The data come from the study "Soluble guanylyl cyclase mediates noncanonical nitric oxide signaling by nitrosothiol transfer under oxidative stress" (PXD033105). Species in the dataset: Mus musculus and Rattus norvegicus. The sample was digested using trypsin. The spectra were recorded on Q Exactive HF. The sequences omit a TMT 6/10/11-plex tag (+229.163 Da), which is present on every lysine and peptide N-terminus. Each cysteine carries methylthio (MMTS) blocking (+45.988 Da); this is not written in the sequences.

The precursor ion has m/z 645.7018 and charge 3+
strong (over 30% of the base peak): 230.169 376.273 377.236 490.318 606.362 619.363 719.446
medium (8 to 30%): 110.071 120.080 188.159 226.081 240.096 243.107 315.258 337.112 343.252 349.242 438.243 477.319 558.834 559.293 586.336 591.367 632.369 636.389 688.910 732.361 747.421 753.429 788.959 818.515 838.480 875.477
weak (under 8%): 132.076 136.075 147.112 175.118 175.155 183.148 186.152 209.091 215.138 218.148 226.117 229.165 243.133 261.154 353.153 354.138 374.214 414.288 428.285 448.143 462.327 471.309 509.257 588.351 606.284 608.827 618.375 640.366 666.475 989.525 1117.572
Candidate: FLEQQNQVLETK, 0.99
Modifications: only the fixed ones
Mass error: -2.2 ppm
Matched intensity: 62%
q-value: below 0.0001
Annotation: 120.08 is immonium F, 215.14 is LE-CO internal, 230.17 is cleaved tag, 243.11 is QN internal, 243.13 is LE internal, 349.24 is a(1), 376.27 is y(1), 377.24 is b(1), 462.33 is a(2), 477.32 is y(2), 490.32 is b(2), 588.35 is y(3)-H2O, 591.37 is a(3), 606.36 is y(3), 619.36 is b(3), 719.45 is y(4), 747.42 is b(4), 818.52 is y(5), 875.48 is b(5), 989.53 is b(6), 1117.57 is b(7)